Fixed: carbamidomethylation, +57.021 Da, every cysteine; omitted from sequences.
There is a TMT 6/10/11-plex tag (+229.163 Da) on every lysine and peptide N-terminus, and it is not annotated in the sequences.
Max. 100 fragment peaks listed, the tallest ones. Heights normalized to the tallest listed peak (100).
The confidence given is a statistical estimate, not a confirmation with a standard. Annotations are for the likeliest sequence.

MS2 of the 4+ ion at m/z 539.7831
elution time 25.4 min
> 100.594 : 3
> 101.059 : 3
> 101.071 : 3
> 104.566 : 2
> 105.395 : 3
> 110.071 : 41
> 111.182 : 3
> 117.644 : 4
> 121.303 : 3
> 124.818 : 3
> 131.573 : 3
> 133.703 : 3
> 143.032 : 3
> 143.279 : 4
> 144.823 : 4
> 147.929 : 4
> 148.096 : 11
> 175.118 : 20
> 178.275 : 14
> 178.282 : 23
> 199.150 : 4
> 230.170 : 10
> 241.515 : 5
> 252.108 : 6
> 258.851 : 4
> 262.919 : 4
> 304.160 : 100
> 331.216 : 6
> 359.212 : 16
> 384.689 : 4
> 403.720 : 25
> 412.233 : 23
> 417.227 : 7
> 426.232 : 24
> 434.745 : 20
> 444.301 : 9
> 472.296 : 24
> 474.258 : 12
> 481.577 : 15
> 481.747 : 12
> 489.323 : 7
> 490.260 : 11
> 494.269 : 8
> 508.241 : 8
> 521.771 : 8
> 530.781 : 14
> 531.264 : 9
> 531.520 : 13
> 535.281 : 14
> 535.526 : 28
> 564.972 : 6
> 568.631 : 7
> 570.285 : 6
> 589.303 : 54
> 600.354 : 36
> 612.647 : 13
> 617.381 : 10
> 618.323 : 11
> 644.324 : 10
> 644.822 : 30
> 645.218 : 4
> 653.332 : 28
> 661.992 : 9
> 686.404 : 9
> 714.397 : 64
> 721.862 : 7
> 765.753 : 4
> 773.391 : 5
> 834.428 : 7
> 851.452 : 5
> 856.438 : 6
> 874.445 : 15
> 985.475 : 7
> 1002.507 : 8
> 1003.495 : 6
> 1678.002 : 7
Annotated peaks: 175.118 y1; 304.160 y2; 474.258 y6^2; 589.303 y8^2; 653.332 y9^2; 721.862 y10^2; 481.577 y10^3; 359.212 b1; 472.296 b2; 600.354 b3; 714.397 b4; 851.452 b5; 426.232 b5^2; 490.260 b6^2; 618.323 b12^3; 644.324 y9-18^2; 644.822 y9-17^2; 834.428 b5-17; 417.227 b5-18^2; 481.747 b6-17^2; 331.216 a1; 444.301 a2; 686.404 a4; 535.281 prec-18^4; 535.526 prec-17^4; 252.108 internal NH; 101.071 imm. Q; 110.071 imm. H; 230.170 intact tag
Interpretation: EIQNHQTENGKDER
Certainty: very strong
Other contenders: none in contention
Mods: only the fixed ones
Formula: C83[13C]8H148N26[15N]2O32
Calculated mass: 2155.1024 Da
Precursor error: +0.4 ppm
Bonds covered: 9 of 13
Neutral mass: 2155.103 Da
Residues the ladder does not order: T7-E8, N9-D12

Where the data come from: The study's record names Canis lupus familiaris and Angiostrongylus vasorum. The study asks which canine blood proteins are cleaved by excretory/secretory proteins (ESP, containing proteases) of the nematode Angiostrongylus vasorum. Plasma and serum from 5 healthy dogs were incubated with ESP or PBS. N-terminal peptides were enriched by TAILS with TMT10plex labelling, so each run holds all 10 samples of one material, injected in technical triplicate. Sample details: material: serum; health: healthy; tmt channels: Angiostrongylus vasorum ESP-treated and PBS control, 5 dogs each; extract: post-polymer N-terminal peptides (TAILS). Enzyme used for proteolysis: trypsin. Instrument: Orbitrap Fusion Lumos (fragmentation by HCD).